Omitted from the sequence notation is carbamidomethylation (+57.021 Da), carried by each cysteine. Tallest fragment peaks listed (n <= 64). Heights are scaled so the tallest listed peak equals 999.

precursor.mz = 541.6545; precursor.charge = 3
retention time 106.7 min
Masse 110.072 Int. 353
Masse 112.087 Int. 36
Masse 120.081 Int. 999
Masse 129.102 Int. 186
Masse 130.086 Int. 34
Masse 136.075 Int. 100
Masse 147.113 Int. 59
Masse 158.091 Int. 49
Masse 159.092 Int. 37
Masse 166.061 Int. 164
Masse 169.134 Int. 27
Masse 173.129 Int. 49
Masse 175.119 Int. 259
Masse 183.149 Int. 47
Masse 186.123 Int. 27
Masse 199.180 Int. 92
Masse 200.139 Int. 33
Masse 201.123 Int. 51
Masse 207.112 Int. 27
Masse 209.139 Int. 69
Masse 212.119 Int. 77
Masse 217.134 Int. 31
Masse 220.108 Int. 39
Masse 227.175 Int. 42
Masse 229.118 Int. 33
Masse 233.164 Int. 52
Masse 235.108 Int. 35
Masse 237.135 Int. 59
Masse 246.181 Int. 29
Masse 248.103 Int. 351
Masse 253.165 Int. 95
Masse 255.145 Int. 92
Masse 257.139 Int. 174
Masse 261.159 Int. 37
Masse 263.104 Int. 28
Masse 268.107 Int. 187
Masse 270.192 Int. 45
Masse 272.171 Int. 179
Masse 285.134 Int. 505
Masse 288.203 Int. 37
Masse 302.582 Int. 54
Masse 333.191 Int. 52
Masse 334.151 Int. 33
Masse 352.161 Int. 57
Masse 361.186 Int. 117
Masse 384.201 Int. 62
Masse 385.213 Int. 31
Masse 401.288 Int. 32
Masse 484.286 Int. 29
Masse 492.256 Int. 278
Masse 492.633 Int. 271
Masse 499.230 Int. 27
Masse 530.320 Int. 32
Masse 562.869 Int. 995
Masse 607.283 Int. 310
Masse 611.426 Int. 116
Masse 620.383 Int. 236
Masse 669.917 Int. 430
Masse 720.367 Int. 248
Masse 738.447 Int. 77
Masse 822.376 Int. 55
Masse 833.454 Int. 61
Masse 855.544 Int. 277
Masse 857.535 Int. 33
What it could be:
#1 FHVDLRPFPIILR (99%)
Calculated monoisotopic mass: 1621.9457 Da | Mass error: -2.5 ppm | Share of listed intensity explained: 62% | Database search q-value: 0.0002 | Species: Tenebrio molitor | Neutral mass: 1621.942 Da | Order not fixed by the main ion series: L5-R6, P7-F8, P9-I10
Peak annotations: 120.081: imm F, 562.869: y9^2, 285.134: b2, 669.917: y11^2, 110.072: imm H, 855.544: y7, 492.633: y12^3, 175.119: y1, 620.383: y10^2, 257.139: a2, 611.426: y5, 199.180: int(II-CO), 738.447: y12^2, 209.139: int(HV-CO), 384.201: b3, 237.135: int(HV), 352.161: int(HVD), 201.123: int(DL-CO), 158.091: y1-NH3, 270.192: y2-H2O, 227.175: int(II), 288.203: y2, 112.087: imm R-NH3, 229.118: int(DL), 401.288: y3, 484.286: int(VDLR), 499.230: b4

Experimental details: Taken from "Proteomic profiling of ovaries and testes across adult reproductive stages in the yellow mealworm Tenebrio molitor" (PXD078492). Sample: Tenebrio molitor. Recorded for this sample: material: ovary; time: 1 days post-eclosion. Protease used: trypsin. The fragmentation method was HCD, and the measurements were made on Q Exactive HF.